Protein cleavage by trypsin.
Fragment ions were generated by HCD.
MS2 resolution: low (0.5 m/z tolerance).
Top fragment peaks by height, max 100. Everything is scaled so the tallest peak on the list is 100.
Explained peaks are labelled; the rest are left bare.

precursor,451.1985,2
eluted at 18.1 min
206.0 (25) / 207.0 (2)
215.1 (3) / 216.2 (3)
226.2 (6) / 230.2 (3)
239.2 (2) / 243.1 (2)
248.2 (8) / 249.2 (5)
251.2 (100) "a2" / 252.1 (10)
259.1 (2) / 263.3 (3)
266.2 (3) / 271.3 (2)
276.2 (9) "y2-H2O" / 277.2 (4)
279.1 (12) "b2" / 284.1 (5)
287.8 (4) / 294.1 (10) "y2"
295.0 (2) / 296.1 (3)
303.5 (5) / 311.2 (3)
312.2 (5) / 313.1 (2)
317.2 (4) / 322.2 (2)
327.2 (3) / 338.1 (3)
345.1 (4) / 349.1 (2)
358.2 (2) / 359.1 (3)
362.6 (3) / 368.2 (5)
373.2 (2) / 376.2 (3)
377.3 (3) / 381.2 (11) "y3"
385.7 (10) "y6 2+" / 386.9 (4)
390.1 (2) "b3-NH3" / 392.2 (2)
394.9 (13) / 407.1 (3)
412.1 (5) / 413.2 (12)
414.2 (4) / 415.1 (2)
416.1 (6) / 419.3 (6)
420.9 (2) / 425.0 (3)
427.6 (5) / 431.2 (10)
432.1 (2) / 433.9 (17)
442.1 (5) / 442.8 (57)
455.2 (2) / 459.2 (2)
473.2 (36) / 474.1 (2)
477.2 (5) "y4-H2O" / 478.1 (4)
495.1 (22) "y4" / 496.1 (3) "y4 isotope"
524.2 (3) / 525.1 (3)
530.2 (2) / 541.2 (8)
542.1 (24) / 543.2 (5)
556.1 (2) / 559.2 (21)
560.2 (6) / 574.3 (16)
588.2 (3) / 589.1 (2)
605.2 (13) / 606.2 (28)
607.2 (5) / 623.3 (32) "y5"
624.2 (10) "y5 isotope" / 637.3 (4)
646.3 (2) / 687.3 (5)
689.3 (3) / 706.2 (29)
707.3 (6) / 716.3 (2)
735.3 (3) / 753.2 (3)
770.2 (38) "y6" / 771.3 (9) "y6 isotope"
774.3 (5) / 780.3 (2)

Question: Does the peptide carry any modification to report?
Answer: Yes (oxidation on M6).

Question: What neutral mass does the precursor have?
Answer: Taking the proton mass 1.00728 off the m/z and then multiplying by 2 gives 900.382 Da.

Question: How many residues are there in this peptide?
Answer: Residue count: 7.

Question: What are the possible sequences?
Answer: MFQNSM[+15.9949]K [0.95]

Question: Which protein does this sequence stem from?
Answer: 2-oxoglutarate dehydrogenase E1 component (odhA, P23129), residues 1 to 7.

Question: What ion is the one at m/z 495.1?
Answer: The ion observed at m/z 495.1 is y4. It represents the last 4 residues (NSMK), charge 1+.

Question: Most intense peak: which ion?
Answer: The identity of the m/z 251.2 peak is a2: the first 2 residues (MF), charge 1+, minus CO.

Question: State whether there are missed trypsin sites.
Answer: No missed sites.